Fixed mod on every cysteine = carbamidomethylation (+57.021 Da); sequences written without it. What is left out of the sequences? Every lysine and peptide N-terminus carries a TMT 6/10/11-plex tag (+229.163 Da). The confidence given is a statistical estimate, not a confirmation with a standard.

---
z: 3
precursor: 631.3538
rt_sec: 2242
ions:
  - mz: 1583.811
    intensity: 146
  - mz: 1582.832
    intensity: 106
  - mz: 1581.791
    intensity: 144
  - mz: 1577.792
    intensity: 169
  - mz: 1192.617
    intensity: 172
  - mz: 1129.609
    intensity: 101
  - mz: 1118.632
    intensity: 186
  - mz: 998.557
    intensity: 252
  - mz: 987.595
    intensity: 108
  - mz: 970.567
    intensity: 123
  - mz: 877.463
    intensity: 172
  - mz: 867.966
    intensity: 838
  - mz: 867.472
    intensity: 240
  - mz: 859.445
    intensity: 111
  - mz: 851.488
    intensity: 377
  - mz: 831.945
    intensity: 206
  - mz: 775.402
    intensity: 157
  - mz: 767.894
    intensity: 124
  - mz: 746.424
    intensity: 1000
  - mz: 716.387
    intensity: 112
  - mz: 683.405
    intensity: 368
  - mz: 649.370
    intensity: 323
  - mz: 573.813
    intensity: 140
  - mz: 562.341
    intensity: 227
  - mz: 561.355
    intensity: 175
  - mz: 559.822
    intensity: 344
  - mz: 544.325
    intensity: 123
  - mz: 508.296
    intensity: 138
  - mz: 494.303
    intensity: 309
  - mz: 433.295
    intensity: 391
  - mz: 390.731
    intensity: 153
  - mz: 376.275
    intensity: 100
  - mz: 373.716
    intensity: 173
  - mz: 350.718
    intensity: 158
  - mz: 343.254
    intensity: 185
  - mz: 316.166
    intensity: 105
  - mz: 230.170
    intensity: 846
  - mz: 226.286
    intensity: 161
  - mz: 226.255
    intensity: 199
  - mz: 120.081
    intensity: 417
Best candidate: ISNRPAFMPSEGK - 0.50 or LSNRPAFMPSEGK - 0.50
Mass alone cannot separate the I and L versions.
Neutral mass: 1891.040 Da
Matched peaks, assuming the first:
| m/z | ion |
|---|---|
| 376.28 | y1 |
| 433.30 | y2 |
| 562.34 | y3 |
| 649.37 | y4 |
| 746.42 | y5 |
| 373.72 | y5²⁺ |
| 877.46 | y6 |
| 1192.62 | y9 |
| 775.40 | y12²⁺ |
| 343.25 | b1 |
| 544.33 | b3 |
| 350.72 | b4²⁺ |
| 508.30 | b7²⁺ |
| 573.81 | b8²⁺ |
| 859.45 | y6-H2O |
| 683.41 | b4-NH3 |
| 390.73 | b5-NH3²⁺ |
| 851.49 | b6-NH3 |
| 998.56 | b7-NH3 |
| 1129.61 | b8-NH3 |
| 316.17 | PAF internal |
| 120.08 | F immonium |
| 230.17 | intact tag |

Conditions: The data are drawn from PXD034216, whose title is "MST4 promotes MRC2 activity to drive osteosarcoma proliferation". The sample was prepared from Homo sapiens. The sample: strain: SaOS-2; material: osteosarcoma cells; tmt mix: MST4 overexpression and empty vector control, three replicates each. Digestion of the proteins employed trypsin. Fragmentation: HCD; instrument: Orbitrap Fusion.